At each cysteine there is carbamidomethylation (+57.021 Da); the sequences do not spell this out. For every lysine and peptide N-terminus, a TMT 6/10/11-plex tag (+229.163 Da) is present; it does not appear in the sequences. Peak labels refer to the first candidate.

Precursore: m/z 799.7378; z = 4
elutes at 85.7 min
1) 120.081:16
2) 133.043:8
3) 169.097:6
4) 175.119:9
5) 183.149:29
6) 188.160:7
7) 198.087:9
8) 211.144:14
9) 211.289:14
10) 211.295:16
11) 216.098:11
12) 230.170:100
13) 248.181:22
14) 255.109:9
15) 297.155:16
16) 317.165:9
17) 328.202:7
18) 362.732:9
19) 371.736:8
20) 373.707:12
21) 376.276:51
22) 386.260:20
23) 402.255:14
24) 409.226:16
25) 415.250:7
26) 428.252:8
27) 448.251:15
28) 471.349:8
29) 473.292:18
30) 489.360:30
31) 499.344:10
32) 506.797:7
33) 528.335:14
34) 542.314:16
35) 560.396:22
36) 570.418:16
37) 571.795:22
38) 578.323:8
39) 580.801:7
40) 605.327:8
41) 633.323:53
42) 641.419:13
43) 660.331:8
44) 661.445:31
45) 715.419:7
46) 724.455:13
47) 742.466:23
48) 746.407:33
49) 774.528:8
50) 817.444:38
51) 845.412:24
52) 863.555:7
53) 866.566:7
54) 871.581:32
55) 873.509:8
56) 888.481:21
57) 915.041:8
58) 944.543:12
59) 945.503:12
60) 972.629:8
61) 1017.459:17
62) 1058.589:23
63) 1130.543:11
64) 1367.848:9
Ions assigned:
133.043  imm(C(cam))
230.170  tag ion
297.155  internal-PAQ
376.276  y1
402.255  b2
471.349  y2-H2O
473.292  b3
489.360  y2
560.396  y3
570.418  internal-VIK
605.327  a4
633.323  b4
661.445  y4
746.407  b5
774.528  y5
817.444  b6
871.581  y6
888.481  b7
915.041  b14^2
945.503  b8
972.629  y7
1367.848  y11
Suggested sequence: TAACLAAGNTVVIKPAQVTPLTALK (very likely)
Chemical formula: C135[13C]12H254N33[15N]3O39S
Theoretical neutral mass: 3194.9033 Da
Error: +5.9 ppm
Bonds covered: 15 of 24
Source protein: Cytosolic 10-formyltetrahydrofolate dehydrogenase (Aldh1l1, Q8R0Y6)
Residues: 584-608
Observed mass: 3194.922 Da
Stretches of unproven order: T1-A2, N9-K14, P15-V18

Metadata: The sample is from Mus musculus. The sample: material: liver. The protein sample was treated with trypsin for digestion. Measurements were performed with Q Exactive HF as the instrument.